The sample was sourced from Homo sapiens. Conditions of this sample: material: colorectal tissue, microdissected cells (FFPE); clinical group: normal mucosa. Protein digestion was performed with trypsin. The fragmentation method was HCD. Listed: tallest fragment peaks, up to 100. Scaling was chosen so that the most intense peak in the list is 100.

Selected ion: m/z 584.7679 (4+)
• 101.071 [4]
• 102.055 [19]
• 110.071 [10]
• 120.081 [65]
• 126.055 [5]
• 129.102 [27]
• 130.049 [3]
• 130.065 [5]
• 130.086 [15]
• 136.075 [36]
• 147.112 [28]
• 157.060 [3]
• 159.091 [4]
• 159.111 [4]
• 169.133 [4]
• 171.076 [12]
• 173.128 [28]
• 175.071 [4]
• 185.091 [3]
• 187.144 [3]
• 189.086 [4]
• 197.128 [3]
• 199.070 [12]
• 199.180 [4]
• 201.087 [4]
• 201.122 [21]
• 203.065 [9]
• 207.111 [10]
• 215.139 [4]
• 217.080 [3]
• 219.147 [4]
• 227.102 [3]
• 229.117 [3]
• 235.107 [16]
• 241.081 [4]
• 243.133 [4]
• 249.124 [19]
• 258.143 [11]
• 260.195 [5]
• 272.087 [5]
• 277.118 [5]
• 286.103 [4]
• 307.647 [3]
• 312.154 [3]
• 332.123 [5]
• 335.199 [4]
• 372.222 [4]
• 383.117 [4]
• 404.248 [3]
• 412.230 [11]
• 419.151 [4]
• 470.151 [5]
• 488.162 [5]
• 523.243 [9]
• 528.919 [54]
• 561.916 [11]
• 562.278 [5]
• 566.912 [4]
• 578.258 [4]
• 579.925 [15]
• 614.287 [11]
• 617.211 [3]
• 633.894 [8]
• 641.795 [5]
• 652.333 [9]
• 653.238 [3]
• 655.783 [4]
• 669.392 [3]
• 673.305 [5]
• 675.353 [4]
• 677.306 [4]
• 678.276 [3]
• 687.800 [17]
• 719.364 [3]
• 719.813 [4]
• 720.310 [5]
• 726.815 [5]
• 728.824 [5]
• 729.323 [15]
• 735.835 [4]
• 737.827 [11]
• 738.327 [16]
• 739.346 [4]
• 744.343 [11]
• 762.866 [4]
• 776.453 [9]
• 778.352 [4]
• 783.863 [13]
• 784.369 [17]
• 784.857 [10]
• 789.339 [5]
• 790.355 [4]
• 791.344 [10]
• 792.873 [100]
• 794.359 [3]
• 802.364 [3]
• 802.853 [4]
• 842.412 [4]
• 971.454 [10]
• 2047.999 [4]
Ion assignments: Imm-Q (101.071), a1+ (102.055), Imm-H (110.071), Imm-F (120.081), y1-H2O+ (129.102), y1-NH3+ (130.086), y1+ (147.112), int(SS-H2O) (157.060), int(VP-CO) (169.133), int(SS) (175.071), a2+ (189.086), int(VP) (197.128), b2-H2O+ (199.070), int(SD) (203.065), int(SF-CO) (207.111), b2+ (217.080), int(SF) (235.107), y2-NH3+ (258.143), b3-H2O+ (286.103), y5++ (307.647), y3+ (412.230), b5-H2O+ (488.162), y13+++ (528.919), y5+ (614.287), b6+ (653.238), y11++ (687.800), y6+ (729.323), y12-NH3++ (735.835), y12++ (744.343), y13-H2O++ (783.863), y13-NH3++ (784.369), y13++ (792.873), y14++ (842.412)
Candidate sequences: {"ESSDSFVPLLRDC(+57.02)TN(+0.98)SDHQK": 0.90}
Mods: carbamidomethylation on C13 and deamidation on N15 | Formula: C96H150N28O38S | Theoretical neutral mass: 2335.0387 Da | Source protein: Polypeptide N-acetylgalactosaminyltransferase 12 (GALNT12, Q8IXK2) | Protein positions: 554-573 | Taxon: Homo sapiens | Measured neutral mass: 2335.042 Da | Order not fixed by the main ion series: E1-S2, S3-F6, L10-T14, S16-D17, H18-Q19